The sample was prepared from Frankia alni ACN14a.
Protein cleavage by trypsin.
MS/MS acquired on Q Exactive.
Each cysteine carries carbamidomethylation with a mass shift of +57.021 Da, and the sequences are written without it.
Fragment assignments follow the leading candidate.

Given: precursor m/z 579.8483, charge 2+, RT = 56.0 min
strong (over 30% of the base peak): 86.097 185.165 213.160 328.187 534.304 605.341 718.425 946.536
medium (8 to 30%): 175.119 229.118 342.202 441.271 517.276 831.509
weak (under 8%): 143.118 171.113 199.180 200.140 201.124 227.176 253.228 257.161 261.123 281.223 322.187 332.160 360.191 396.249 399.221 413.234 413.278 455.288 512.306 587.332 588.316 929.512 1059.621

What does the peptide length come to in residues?
It has 10 residues.

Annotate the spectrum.
86.097 (immonium L/I), 175.119 (y1), 185.165 (a2), 199.180 (int(LL-CO)), 201.124 (int(ID-CO)), 213.160 (b2), 227.176 (int(LL)), 229.118 (int(ID)), 257.161 (y2-NH3), 261.123 (int(PY)), 328.187 (b3), 332.160 (int(APY)), 342.202 (int(IDL)), 360.191 (int(PYV)), 413.278 (a4), 441.271 (b4), 455.288 (int(IDLL)), 517.276 (y4-NH3), 534.304 (y4), 588.316 (y5-NH3), 605.341 (y5), 718.425 (y6), 831.509 (y7), 929.512 (y8-NH3), 946.536 (y8), 1059.621 (y9)

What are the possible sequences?
VIDLLAPYVR
Assignment confidence: 99%

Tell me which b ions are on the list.
b2, b3 and b4.

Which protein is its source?
ATP synthase subunit beta (atpD, Q0RDB4), residues 151 to 160.